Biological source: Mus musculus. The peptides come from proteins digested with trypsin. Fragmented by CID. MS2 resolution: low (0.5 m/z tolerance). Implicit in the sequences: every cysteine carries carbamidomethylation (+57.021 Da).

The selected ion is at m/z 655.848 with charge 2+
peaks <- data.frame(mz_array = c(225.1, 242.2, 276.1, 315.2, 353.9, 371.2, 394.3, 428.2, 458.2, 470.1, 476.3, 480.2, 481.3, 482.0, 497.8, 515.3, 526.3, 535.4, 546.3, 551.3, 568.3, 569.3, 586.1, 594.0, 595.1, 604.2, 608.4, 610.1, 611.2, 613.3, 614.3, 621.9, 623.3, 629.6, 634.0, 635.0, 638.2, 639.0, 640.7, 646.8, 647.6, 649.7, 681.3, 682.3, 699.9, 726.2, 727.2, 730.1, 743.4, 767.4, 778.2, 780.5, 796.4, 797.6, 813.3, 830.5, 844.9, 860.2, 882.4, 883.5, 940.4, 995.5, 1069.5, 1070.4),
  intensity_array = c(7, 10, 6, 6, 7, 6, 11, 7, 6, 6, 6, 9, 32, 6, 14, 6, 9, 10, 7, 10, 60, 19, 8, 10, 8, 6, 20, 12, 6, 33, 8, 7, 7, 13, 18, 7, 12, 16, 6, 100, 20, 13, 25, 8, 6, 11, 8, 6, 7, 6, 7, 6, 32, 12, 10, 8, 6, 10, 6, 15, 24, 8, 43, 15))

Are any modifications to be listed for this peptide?
Yes, it is modified: a heavy SILAC label on K12.

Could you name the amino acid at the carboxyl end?
K (lysine).

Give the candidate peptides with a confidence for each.
* QIEGSDLSSLQK(+6.02), firm

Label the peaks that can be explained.
225.1,b2-NH3
242.2,b2
371.2,b3
394.3,y3
428.2,b4
481.3,y4
515.3,b5
535.4,y10²⁺
551.3,y5-NH3
568.3,y5
569.3,y5 13C
613.3,b6-NH3
614.3,b6-NH3 13C
646.8,precursor-H2O²⁺
681.3,y6
682.3,y6 13C
743.4,b7
796.4,y7
813.3,b8-NH3
830.5,b8
883.5,y8
940.4,y9
1069.5,y10
1070.4,y10 13C

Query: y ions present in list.
y3, y4, y5, y6, y7, y8, y9 and y10.

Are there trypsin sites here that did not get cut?
No, none.

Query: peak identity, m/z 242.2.
The ion b2 accounts for m/z 242.2: the first 2 residues (QI), charge 1+.

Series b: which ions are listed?
b2, b3, b4, b5, b7 and b8.